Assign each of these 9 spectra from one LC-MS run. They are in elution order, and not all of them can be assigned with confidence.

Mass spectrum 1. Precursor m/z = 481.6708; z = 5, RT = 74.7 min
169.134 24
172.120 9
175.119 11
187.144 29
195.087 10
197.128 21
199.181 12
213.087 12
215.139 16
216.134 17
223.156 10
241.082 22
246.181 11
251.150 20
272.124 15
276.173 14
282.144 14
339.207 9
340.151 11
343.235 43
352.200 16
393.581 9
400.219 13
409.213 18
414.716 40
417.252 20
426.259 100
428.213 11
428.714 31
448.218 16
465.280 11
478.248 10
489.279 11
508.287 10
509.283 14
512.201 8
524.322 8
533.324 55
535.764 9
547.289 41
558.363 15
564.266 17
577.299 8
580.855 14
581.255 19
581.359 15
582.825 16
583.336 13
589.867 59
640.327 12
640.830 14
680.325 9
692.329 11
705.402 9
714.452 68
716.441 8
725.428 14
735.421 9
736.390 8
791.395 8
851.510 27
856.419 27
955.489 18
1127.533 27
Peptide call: FKGDVPT(-h2o)EVDGVLTLHGVSKPVK
Conf.: moderate
Competing matches: FKGDVPTE(-h2o)VDGVLTLHGVSKPVK, very low
The site of the modification is ambiguous.
Peak identities for the leading candidate: 169.134 internal VP-CO, 172.120 y(3)²⁺, 187.144 internal LT-CO, 195.087 internal HG, 197.128 internal VP, 213.087 internal T(-h2o)E, 215.139 internal LT, 216.134 internal SK, 223.156 internal LH-CO, 246.181 y(2), 251.150 internal LH, 272.124 internal GDV, 276.173 b(2), 343.235 y(3), 352.200 internal TLH, 393.581 y(11)³⁺, 400.219 internal KGDV, 417.252 y(8)-H2O²⁺, 426.259 y(8)²⁺, 428.714 b(8)²⁺, 448.218 b(4), 465.280 internal LTLH, 478.248 b(9)²⁺, 524.322 y(10)-H2O²⁺, 533.324 y(10)²⁺, 535.764 b(10)²⁺, 547.289 b(5), 558.363 y(5), 580.855 y(11)-H2O²⁺, 581.255 internal PT(-h2o)EVDG, 581.359 y(11)-NH3²⁺, 589.867 y(11)²⁺, 714.452 y(7), 725.428 y(14)²⁺, 851.510 y(8), 856.419 b(8), 955.489 b(9), 1127.533 b(11)

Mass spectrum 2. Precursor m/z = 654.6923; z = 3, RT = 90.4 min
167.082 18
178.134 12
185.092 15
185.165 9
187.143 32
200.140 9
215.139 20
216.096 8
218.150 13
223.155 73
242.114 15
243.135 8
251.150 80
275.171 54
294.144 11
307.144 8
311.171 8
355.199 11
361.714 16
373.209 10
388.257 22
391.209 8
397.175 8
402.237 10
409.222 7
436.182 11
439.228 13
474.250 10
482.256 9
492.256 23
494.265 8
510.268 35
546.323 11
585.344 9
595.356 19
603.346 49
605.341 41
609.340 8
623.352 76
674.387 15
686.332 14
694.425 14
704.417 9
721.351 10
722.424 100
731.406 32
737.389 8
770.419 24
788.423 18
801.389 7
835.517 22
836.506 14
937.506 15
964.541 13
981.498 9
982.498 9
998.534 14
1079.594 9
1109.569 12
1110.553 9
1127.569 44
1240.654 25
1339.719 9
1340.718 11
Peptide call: HLGTTIVIEN(-nh3)LGGAGGTIGAK
Conf.: moderate
Peak identities: 187.143 internal TI-CO, 200.140 y(2)-H2O, 215.139 internal TI, 216.096 internal GGT, 218.150 y(2), 223.155 a(2), 243.135 internal IE, 251.150 b(2), 275.171 y(3), 361.714 b(7)²⁺, 373.209 internal LGTT, 388.257 y(4), 391.209 b(4)-H2O, 397.175 internal EN(-nh3)LG, 409.222 b(4), 492.256 b(5)-H2O, 510.268 b(5), 546.323 y(6), 585.344 y(7)-H2O, 595.356 a(6), 603.346 y(7), 605.341 b(6)-H2O, 623.352 b(6), 674.387 y(8), 694.425 a(7), 704.417 b(7)-H2O, 722.424 b(7), 731.406 y(9), 737.389 b(16)²⁺, 770.419 y(10)-H2O, 788.423 y(10), 835.517 b(8), 964.541 b(9), 981.498 y(12)-NH3, 982.498 y(12)-NH3 isotope, 998.534 y(12), 1109.569 y(13)-H2O, 1110.553 y(13)-NH3, 1127.569 y(13), 1240.654 y(14), 1339.719 y(15), 1340.718 y(15) isotope

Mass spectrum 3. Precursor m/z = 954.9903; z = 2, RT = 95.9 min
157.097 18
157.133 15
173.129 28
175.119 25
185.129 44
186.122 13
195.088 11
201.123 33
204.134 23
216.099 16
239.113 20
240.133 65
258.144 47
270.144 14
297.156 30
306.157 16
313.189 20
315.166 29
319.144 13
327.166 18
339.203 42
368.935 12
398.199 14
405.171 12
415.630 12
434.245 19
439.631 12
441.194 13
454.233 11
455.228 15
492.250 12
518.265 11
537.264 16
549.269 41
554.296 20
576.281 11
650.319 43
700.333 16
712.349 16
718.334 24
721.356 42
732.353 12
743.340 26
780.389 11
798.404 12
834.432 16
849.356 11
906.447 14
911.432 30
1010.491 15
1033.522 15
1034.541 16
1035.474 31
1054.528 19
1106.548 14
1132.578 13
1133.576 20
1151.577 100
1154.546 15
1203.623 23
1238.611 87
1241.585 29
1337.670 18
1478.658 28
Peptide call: GVTVNTVSPGYIATDMVK(cam)
Conf.: moderate
Peak identities: 157.097 b(2), 157.133 internal IA-CO, 173.129 internal VT-CO, 185.129 internal IA, 201.123 internal VT, 204.134 y(1), 216.099 internal NT, 240.133 b(3)-H2O, 258.144 b(3), 297.156 internal TVN-H2O, 315.166 internal TVN, 339.203 b(4)-H2O, 434.245 y(3), 454.233 b(5)-NH3, 549.269 y(4), 554.296 b(6)-H2O, 650.319 y(5), 721.356 y(6), 834.432 y(7), 1054.528 y(9), 1133.576 y(10)-H2O, 1151.577 y(10), 1238.611 y(11), 1337.670 y(12)

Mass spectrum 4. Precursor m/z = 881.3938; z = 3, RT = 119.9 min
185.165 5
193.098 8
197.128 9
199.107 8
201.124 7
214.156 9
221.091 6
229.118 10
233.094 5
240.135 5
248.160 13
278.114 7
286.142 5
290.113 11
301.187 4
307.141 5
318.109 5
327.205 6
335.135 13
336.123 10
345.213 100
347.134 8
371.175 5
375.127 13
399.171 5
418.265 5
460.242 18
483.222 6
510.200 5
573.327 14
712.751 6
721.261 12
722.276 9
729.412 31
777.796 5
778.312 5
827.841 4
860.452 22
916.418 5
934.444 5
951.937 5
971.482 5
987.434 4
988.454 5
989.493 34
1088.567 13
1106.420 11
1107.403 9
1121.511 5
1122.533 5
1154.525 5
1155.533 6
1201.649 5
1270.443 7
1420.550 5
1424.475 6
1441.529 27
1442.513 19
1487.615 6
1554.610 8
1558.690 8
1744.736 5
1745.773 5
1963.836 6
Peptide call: GNYGYNAASGEYGDLVEMGVLDPTK and a sodium ion in place of a proton (+21.982 Da), position not fixed by the fragments
Conf.: high
Peak identities: 193.098 internal YG-CO, 199.107 internal PT, 201.124 internal DL-CO, 221.091 internal YG, 229.118 internal DL, 248.160 y(2), 278.114 internal NY, 307.141 a(3), 318.109 b(3)-NH3, 327.205 y(3)-H2O, 335.135 b(3), 345.213 y(3), 375.127 b(4)-NH3, 460.242 y(4), 573.327 y(5), 729.412 y(7), 860.452 y(8), 916.418 y(17)²⁺, 951.937 y(18)²⁺, 971.482 y(9)-H2O, 989.493 y(9), 1088.567 y(10), 1106.420 b(11), 1154.525 y(22)²⁺, 1201.649 y(11), 1441.529 b(14), 1554.610 b(15)

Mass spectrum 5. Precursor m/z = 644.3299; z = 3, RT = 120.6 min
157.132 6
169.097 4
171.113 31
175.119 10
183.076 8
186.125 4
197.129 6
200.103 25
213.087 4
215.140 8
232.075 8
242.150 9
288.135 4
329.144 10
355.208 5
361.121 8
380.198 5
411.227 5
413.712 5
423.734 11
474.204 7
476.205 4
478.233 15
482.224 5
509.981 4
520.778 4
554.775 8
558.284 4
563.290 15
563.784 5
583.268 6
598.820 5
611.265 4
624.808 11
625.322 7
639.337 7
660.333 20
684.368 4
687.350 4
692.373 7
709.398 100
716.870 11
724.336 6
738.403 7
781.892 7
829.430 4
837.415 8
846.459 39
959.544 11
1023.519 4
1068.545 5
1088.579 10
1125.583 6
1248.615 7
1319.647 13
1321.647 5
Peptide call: GLAQEIAC(cam)EIHPLN(-nh3)NLR
Conf.: very low
Competing matches: GLAQEIAC(cam)EIHPLNN(-nh3)LR, very low
The site of the modification is ambiguous.
Peak identities for the leading candidate: 171.113 b(2), 175.119 y(1), 200.103 internal AQ, 232.075 internal AC(cam), 242.150 b(3), 329.144 internal AQE, 355.208 y(6)²⁺, 361.121 internal AC(cam)E, 423.734 y(7)²⁺, 474.204 internal EIAC(cam), 482.224 b(5)-NH3, 624.808 y(10)²⁺, 625.322 y(16)³⁺, 660.333 b(12)²⁺, 692.373 y(6)-NH3, 709.398 y(6), 716.870 b(13)²⁺, 829.430 y(7)-NH3, 846.459 y(7), 959.544 y(8), 1088.579 y(9), 1248.615 y(10), 1319.647 b(12)

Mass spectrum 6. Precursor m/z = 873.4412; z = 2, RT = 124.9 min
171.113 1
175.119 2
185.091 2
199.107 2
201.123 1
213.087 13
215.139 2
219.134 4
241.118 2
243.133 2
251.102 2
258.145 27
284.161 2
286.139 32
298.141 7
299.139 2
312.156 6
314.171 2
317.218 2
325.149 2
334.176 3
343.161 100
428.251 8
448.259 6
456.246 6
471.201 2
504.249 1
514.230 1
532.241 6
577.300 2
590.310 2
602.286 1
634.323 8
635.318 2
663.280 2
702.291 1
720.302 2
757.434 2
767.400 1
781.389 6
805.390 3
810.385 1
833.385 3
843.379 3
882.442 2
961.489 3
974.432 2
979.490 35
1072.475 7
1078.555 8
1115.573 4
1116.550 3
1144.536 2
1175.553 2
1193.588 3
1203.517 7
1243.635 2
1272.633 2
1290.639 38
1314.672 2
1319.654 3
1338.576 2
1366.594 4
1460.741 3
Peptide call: (cam)-VEGLPDVPTFGEMGLK
Conf.: moderate
Peak identities: 171.113 internal GL, 185.091 internal PD-CO, 199.107 internal PT, 213.087 internal PD, 258.145 a(2), 286.139 b(2), 312.156 internal PDV, 317.218 y(3), 325.149 b(3)-H2O, 343.161 b(3), 428.251 a(4), 448.259 y(4), 456.246 b(4), 532.241 internal PTFGE, 577.300 y(5), 634.323 y(6), 663.280 internal PTFGEM, 767.400 b(7), 781.389 y(7), 882.442 y(8), 961.489 y(9)-H2O, 979.490 y(9), 1078.555 y(10), 1193.588 y(11), 1272.633 y(12)-H2O, 1290.639 y(12), 1460.741 y(14)

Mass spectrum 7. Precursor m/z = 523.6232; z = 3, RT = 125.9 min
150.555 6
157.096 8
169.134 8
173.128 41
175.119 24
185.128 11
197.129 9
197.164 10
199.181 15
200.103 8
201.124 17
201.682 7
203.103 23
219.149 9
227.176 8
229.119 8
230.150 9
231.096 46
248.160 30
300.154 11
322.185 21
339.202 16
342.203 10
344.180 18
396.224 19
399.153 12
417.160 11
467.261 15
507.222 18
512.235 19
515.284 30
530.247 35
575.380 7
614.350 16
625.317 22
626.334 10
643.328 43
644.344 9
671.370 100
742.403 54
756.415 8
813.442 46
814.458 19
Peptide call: TELIDAIAAGVD(-h2o)GLTK
Conf.: moderate
Competing matches: TELIDAIAAGVDGLT(-h2o)K, very low
The site of the modification is ambiguous.
Peak identities for the leading candidate: 157.096 internal GV, 185.128 internal AI, 199.181 internal LI-CO, 200.103 internal AAG, 201.124 y(4)-NH3²⁺, 203.103 a(2), 227.176 internal LI, 229.119 internal ID, 230.150 y(2)-H2O, 231.096 b(2), 248.160 y(2), 300.154 internal IDA, 342.203 internal LID, 344.180 b(3), 515.284 y(5), 614.350 y(6), 625.317 b(6)-H2O, 643.328 b(6), 671.370 y(7), 742.403 y(8), 756.415 b(7), 813.442 y(9)

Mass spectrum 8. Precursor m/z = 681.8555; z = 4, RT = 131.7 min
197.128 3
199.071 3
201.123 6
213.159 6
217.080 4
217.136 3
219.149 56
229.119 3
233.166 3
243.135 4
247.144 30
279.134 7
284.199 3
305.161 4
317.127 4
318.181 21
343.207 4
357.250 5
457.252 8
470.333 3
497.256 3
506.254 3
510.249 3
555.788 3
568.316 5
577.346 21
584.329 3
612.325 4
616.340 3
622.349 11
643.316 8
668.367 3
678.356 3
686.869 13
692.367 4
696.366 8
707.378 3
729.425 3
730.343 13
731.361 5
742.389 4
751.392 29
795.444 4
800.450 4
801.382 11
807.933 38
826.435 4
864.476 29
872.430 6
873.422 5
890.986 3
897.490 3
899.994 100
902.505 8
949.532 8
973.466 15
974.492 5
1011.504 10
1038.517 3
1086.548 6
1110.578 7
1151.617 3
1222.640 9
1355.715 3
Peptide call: AGVKPDQVSEVIMGQVLTAASGQ(deam)NPAR
Conf.: high
Competing matches: AGVKPDQVSEVIMGQVLTAASGQN(deam)PAR, very low
The site of the modification is ambiguous.
Peak identities for the leading candidate: 343.207 y(3), 457.252 y(4), 497.256 b(10)-H2O²⁺, 506.254 b(10)²⁺, 555.788 b(11)²⁺, 568.316 b(6), 612.325 b(12)²⁺, 643.316 y(6), 668.367 a(7), 678.356 b(7)-H2O, 696.366 b(7), 730.343 y(7), 795.444 b(8), 801.382 y(8), 872.430 y(9), 973.466 y(10), 1011.504 b(10), 1086.548 y(11), 1110.578 b(11)

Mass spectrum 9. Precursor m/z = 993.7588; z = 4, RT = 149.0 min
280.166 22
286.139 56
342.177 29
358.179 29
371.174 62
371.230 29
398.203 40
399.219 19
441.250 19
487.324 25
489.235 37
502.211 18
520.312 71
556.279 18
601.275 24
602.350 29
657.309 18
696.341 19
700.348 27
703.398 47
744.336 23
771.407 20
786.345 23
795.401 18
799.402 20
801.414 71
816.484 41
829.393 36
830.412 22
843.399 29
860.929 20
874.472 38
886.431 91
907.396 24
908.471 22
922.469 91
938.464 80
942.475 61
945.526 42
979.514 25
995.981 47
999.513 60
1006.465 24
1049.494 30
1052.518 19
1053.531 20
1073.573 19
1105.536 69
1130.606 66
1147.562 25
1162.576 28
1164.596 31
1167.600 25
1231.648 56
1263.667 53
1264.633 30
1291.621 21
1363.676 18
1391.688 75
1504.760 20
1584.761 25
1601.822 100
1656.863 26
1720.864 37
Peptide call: VVGGQC(cam)VELYPDK(cam)PIYDIPAVPIC(cam)TGQELTDNLLK
Conf.: moderate
Peak identities: 342.177 internal VGGQ, 371.174 internal PIC(cam), 398.203 internal PDK(cam), 441.250 b(5), 487.324 y(4), 489.235 internal LYPD, 601.275 b(6), 602.350 y(5), 696.341 y(12)²⁺, 700.348 b(7), 703.398 y(6), 771.407 internal PDK(cam)PIY, 801.414 y(14)²⁺, 816.484 y(7), 829.393 b(8), 938.464 b(16)²⁺, 942.475 b(9), 945.526 y(8), 995.981 b(17)²⁺, 1052.518 b(18)²⁺, 1073.573 y(9), 1105.536 b(10), 1130.606 y(10), 1231.648 y(11), 1391.688 y(12), 1504.760 y(13), 1601.822 y(14)

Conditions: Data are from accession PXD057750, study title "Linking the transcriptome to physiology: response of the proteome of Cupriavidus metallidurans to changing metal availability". The biological material was derived from Cupriavidus metallidurans CH34. Digestion enzyme: trypsin. Precursors were fragmented using HCD; instrument: Orbitrap Exploris 480.